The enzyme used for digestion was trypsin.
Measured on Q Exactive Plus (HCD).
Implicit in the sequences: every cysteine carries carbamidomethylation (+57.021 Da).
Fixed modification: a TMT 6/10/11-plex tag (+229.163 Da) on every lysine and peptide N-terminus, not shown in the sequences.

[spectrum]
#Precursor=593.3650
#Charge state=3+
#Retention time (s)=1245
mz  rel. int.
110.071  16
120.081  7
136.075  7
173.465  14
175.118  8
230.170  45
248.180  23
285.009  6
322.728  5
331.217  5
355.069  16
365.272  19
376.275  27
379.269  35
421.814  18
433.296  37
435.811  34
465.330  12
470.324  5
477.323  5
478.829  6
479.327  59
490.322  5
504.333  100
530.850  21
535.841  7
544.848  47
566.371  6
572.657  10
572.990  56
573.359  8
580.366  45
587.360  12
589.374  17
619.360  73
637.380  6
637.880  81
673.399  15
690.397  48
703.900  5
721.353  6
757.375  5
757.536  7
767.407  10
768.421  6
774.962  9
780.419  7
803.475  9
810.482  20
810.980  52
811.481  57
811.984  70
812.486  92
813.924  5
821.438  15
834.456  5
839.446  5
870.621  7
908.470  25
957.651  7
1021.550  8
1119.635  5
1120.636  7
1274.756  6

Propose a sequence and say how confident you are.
{"KGLLSMAN[+0.9840]AGK": "high, 99%"}

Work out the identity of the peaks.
[(376.275, "y1"), (433.296, "y2"), (504.333, "y3"), (619.360, "y4"), (690.397, "y5"), (821.438, "y6"), (908.470, "y7"), (1021.550, "y8"), (322.728, "b2++"), (757.536, "b3"), (379.269, "b3++"), (870.621, "b4"), (435.811, "b4++"), (957.651, "b5"), (479.327, "b5++"), (544.848, "b6++"), (580.366, "b7++"), (1274.756, "b8"), (637.880, "b8++"), (673.399, "b9++"), (470.324, "b5-H2O++"), (535.841, "b6-H2O++"), (587.360, "parent-H2O+++"), (230.170, "tag ion")]

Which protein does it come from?
Peptidyl-prolyl cis-trans isomerase (CTHT_0027920, G0S7F1, Chaetomium thermophilum), residues 126 to 136.

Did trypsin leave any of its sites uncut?
1, after K1.

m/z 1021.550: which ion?
m/z 1021.550 is assigned as y8, that is, the last 8 residues (LSMANAGK), charge 1+.

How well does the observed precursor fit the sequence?
By calculation the m/z is 593.3653, which means an error of -0.5 ppm.